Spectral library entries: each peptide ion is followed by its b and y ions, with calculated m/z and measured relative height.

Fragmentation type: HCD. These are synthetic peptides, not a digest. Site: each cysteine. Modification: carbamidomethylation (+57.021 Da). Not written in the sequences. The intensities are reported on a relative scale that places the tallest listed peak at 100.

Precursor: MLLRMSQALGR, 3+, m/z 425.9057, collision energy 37
173.116[4] "y3^2"
175.119[56] "y1"
232.140[26] "y2"
245.132[11] "b2"
257.662[1] "b4^2"
323.182[3] "b5^2"
345.224[25] "y3"
358.216[1] "b3"
416.262[36] "y4"
459.751[15] "y8^2"
514.317[8] "b4"
516.293[100] "y9^2"
544.320[12] "y5"
572.835[76] "y10^2"
631.352[27] "y6"
732.390[6] "b6"
762.393[41] "y7"
860.448[4] "b7"

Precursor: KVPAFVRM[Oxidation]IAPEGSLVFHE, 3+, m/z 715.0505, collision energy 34
148.060[21] "y1"
228.171[29] "b2"
285.119[100] "y2"
432.188[53] "y3"
507.748[17] "y9^2"
531.256[11] "y4"
543.267[2] "y10^2"
644.340[6] "y5"
731.372[3] "y6"
750.406[3] "b14^2"
751.377[2] "y13^2"
788.394[12] "y7"
800.911[3] "y14^2"
806.948[1] "b15^2"
909.964[6] "y16^2"
958.490[43] "y17^2"
1008.025[3] "y18^2"
1014.489[23] "y9"
1085.526[3] "y10"

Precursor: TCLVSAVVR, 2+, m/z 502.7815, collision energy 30
175.119[9] "y1"
262.086[62] "b2"
274.187[2] "y2"
373.256[3] "y3"
375.170[21] "b3"
444.293[10] "y4"
452.258[4] "y8^2"
531.325[67] "y5"
630.393[77] "y6"
743.477[100] "y7"
903.508[5] "y8"

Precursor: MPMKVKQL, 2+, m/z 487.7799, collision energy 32
132.102[14] "y1"
229.101[20] "b2"
260.160[11] "y2"
358.203[3] "b6^2"
360.141[8] "b3"
373.733[3] "y6^2"
388.255[20] "y3"
422.260[100] "y7^2"
487.324[19] "y4"
587.304[9] "b5"
615.419[27] "y5"
715.399[5] "b6"
746.459[41] "y6"
843.512[57] "y7"

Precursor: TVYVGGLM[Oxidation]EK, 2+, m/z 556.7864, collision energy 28
147.113[1] "y1"
201.123[46] "b2"
276.155[1] "y2"
364.187[24] "b3"
423.191[4] "y3"
456.728[7] "y8^2"
463.255[2] "b4"
520.277[1] "b5"
536.275[2] "y4"
593.296[8] "y5"
650.318[82] "y6"
749.386[38] "y7"
912.450[100] "y8"
1011.518[1] "y9"

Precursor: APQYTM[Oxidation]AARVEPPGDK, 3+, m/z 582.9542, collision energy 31
147.113[16] "y1"
169.097[23] "b2"
262.140[5] "y2"
297.156[6] "b3"
319.161[1] "y3"
416.214[11] "y4"
449.243[2] "y8^2"
460.219[1] "b4"
484.762[5] "y9^2"
503.742[1] "b9^2"
513.267[60] "y5"
520.280[8] "y10^2"
553.277[7] "b10^2"
593.798[9] "y11^2"
617.798[4] "b11^2"
642.309[2] "y6"
644.322[36] "y12^2"
725.853[100] "y13^2"
741.378[2] "y7"
789.883[73] "y14^2"
838.409[9] "y15^2"
968.516[2] "y9"
1039.553[2] "y10"

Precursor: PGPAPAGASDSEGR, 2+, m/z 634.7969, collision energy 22
232.140[9] "y2"
252.134[7] "b3"
323.171[96] "b4"
448.215[21] "y4"
473.715[10] "y10^2"
557.760[84] "y12^2"
586.271[27] "y13^2"
778.333[8] "y8"
821.379[18] "b10"
946.422[100] "y10"
1037.453[10] "b12"

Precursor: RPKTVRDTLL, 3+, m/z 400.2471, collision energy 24
132.102[29] "y1"
242.156[1] "b4^2"
245.186[1] "y2"
254.161[2] "b2"
291.690[1] "b5^2"
346.234[1] "y3"
369.740[1] "b6^2"
382.256[2] "b3"
409.243[1] "y7^2"
427.254[5] "b7^2"
473.290[1] "y8^2"
477.778[23] "b8^2"
483.304[1] "b4"
521.816[1] "y9^2"
534.320[100] "b9^2"
617.362[1] "y5"
716.430[1] "y6"
817.478[1] "y7"

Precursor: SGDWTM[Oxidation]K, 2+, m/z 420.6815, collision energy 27
145.061[100] "b2"
147.113[56] "y1"
260.088[49] "b3"
291.141[4] "y4^2"
294.148[39] "y2"
348.655[5] "y5^2"
395.196[77] "y3"
446.167[4] "b4"
581.275[81] "y4"
696.302[64] "y5"
753.324[56] "y6"

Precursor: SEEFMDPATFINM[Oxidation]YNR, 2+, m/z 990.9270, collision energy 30
175.119[8] "y1"
217.082[90] "b2"
289.162[8] "y2"
346.124[100] "b3"
452.225[11] "y3"
493.193[32] "b4"
537.755[1] "y8^2"
599.261[7] "y4"
621.800[11] "y10^2"
624.233[5] "b5"
713.304[29] "y5"
739.260[6] "b6"
826.388[19] "y6"
907.350[2] "b8"
973.456[24] "y7"
1008.398[2] "b9"
1074.504[19] "y8"
1145.541[9] "y9"
1242.594[98] "y10"
1357.620[26] "y11"
1488.661[10] "y12"
1635.729[1] "y13"

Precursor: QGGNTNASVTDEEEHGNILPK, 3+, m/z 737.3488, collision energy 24
147.113[9] "y1"
186.087[18] "b2"
244.166[70] "y2"
357.250[9] "y3"
389.732[6] "y7^2"
640.810[16] "y11^2"
641.398[8] "y6"
691.333[65] "y12^2"
740.868[39] "y13^2"
778.457[7] "y7"
784.384[100] "y14^2"
819.902[73] "y15^2"
876.924[78] "y16^2"
927.447[56] "y17^2"
983.940[8] "b19^2"
984.469[20] "y18^2"
1012.980[21] "y19^2"
1041.490[22] "y20^2"
1381.659[8] "y12"